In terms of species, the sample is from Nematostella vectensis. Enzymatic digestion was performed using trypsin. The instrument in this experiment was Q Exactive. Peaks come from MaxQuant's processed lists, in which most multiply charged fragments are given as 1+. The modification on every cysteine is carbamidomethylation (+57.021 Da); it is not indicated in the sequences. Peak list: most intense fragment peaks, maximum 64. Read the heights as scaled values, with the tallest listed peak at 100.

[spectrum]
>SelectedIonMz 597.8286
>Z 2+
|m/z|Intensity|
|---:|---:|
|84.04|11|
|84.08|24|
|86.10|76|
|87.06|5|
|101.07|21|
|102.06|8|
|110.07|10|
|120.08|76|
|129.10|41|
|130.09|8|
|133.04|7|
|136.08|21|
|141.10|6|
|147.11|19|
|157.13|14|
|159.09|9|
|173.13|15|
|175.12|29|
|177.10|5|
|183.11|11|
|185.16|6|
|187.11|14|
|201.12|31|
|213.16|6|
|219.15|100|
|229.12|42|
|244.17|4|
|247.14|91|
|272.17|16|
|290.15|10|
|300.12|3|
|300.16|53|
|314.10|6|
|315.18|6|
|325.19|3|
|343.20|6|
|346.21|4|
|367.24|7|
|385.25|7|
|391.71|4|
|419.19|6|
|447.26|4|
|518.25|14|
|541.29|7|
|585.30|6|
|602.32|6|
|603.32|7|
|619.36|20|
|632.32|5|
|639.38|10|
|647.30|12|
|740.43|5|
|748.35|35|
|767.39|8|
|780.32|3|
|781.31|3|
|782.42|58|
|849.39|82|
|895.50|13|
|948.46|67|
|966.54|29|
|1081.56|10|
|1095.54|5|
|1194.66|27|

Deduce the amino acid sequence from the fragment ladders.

The precursor at m/z 597.8286 with charge 2+ has a neutral mass of 1193.643 Da.

Reading the y ions from the C-terminus, with water plus a proton (19.018) as the start:
y1 147.11: +128.09 = K
y ion 619.36: +472.25 = a stretch of undetermined residues
y ion 782.42: +163.06 = Y
y ion 895.50: +113.08 = L/I
y ion 966.54: +71.04 = A
y ion 1081.56: +115.02 = D
The whole peptide (MH+) lies 113.09 above the last y ion, matching L/I

b ladder (N-terminus first), start = proton (1.007):
b2 229.12: +228.11 = a gap that could be D + L/I, or E + V, or M + P
b3 300.16: +71.04 = A

Sequence with mass gaps: LDALY<472.25>K. L = Leu or Ile.

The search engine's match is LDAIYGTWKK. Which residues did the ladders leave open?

GTWK weighs 472.243, for the gap of 472.25.
The whole peptide comes to 1193.644 Da, against 1193.643 measured.

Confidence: almost certain
Fragment ions: Imm-K-NH3 at 84.08, Imm-L/I at 86.10, y1-H2O at 129.10, y1-NH3 at 130.09, Imm-Y at 136.08, y1 at 147.11, Imm-W at 159.09, a2 at 201.12, b2 at 229.12, b3 at 300.16, y6^2 at 391.71, y9^2 at 541.29, y5-NH3 at 602.32, y5 at 619.36, y6 at 782.42, y7 at 895.50, y8 at 966.54, y9 at 1081.56